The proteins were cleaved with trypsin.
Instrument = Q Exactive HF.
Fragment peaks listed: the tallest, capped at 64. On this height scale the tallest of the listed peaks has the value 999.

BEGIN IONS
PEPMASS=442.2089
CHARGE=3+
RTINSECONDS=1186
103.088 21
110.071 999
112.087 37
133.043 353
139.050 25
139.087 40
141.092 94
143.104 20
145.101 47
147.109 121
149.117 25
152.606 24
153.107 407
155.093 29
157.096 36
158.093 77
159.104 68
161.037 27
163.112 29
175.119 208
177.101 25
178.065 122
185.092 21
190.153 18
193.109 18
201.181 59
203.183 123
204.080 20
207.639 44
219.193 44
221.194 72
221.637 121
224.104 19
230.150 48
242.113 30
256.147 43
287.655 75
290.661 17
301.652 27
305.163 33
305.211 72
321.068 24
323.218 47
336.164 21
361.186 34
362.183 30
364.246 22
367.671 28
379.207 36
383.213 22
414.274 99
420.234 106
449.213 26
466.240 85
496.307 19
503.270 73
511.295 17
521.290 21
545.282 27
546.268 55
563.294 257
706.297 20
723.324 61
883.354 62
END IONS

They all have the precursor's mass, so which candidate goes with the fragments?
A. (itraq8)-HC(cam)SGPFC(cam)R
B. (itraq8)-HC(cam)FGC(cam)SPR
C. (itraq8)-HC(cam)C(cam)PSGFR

C. Matched b and y ions per candidate: 5 for A, 5 for B and 8 for C.

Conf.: firm
Identified fragments:
- Imm-H, 110.071
- Imm-R-NH3, 112.087
- Imm-C(cam), 133.043
- internal-PS-CO, 157.096
- y1-NH3, 158.093
- y1, 175.119
- internal-PS, 185.092
- b1²⁺, 221.637
- internal-PSG-H2O, 224.104
- internal-PSG, 242.113
- b2²⁺, 301.652
- y2-NH3, 305.163
- intact tag, 305.211
- internal-C(cam)C(cam), 321.068
- y3-NH3, 362.183
- y3, 379.207
- a1, 414.274
- y4-NH3, 449.213
- y4, 466.240
- y5-H2O, 545.282
- y5-NH3, 546.268
- y5, 563.294
- y6-NH3, 706.297
- y6, 723.324
- y7, 883.354